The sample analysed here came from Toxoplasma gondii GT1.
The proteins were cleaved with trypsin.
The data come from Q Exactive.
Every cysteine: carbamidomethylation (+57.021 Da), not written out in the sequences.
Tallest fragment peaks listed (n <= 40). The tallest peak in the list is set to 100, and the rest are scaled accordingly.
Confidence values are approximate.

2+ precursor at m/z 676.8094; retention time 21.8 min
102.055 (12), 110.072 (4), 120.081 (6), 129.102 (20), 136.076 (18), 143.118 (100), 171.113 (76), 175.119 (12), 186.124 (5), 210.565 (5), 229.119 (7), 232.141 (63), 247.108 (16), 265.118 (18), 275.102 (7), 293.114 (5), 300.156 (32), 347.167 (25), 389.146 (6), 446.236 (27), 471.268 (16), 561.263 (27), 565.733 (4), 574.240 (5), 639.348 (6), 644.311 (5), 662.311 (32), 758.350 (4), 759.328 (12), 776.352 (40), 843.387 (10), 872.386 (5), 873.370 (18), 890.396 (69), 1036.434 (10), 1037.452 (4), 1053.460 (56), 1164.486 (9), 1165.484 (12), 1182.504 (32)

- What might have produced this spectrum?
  {"AVEYNNTDVDGR": "99%"}

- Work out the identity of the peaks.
  y1 = 175.119, y2 = 232.141, y3 = 347.167, y4 = 446.236, y5 = 561.263, y6 = 662.311, y7 = 776.352, y8 = 890.396, y9 = 1053.460, y10 = 1182.504, b2 = 171.113, b3 = 300.156, y7-H2O = 758.350, y7-NH3 = 759.328, y8-H2O = 872.386, y8-NH3 = 873.370, y9-NH3 = 1036.434, y10-H2O = 1164.486, y10-NH3 = 1165.484, a2 = 143.118, internal VE = 229.119, internal EY-CO = 265.118, internal EY-H2O = 275.102, internal EY = 293.114, imm. E = 102.055, imm. Y = 136.076

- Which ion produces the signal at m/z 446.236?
  The identity of the m/z 446.236 peak is y4: the last 4 residues (VDGR), charge 1+.

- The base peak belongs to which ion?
  The signal at m/z 143.118 is annotated a2: the first 2 residues (AV), charge 1+, minus CO.